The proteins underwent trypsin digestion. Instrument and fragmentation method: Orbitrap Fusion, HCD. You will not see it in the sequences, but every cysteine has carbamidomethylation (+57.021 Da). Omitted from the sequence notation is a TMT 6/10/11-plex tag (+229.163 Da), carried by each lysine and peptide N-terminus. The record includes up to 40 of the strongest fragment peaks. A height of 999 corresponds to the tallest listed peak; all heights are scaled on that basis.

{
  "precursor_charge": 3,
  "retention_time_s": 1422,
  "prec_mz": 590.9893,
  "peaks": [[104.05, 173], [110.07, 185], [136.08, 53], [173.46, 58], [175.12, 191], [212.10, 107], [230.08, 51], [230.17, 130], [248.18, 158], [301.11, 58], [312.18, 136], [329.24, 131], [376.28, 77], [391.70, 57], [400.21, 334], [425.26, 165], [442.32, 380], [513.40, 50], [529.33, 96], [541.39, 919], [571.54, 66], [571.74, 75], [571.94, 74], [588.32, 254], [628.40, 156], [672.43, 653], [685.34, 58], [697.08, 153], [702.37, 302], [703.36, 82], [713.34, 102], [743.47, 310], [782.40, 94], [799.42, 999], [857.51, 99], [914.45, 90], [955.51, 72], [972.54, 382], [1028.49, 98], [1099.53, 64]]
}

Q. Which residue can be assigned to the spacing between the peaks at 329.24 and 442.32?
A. Delta = 113.08; match: leucine or isoleucine (L/I) (residue mass 113.08).

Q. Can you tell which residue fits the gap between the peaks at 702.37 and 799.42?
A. Peak-to-peak difference 97.05; matches proline (P), residue mass 97.05.

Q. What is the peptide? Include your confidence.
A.
1. VLVMANDPNYLHR: very high

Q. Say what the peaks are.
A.
* 799.42 = y6
* 541.39 = b3
* 672.43 = b4
* 972.54 = b7
* 442.32 = b2
* 400.21 = y6^2
* 743.47 = b5
* 702.37 = y5
* 588.32 = y4
* 175.12 = y1
* 110.07 = imm. H
* 104.05 = imm. M
* 425.26 = y3
* 312.18 = y2
* 329.24 = b1
* 230.17 = intact tag
* 212.10 = int PN
* 857.51 = b6
* 1028.49 = y8
* 782.40 = y6-17
* 914.45 = y7
* 955.51 = b7-17
* 1099.53 = y9
* 685.34 = y5-17
* 301.11 = int AND
* 391.70 = y6-17^2
* 136.08 = imm. Y
* 230.08 = int ND
* 513.40 = a3

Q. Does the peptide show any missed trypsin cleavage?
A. No missed cleavages.

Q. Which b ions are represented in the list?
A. b1, b2, b3, b4, b5, b6 and b7.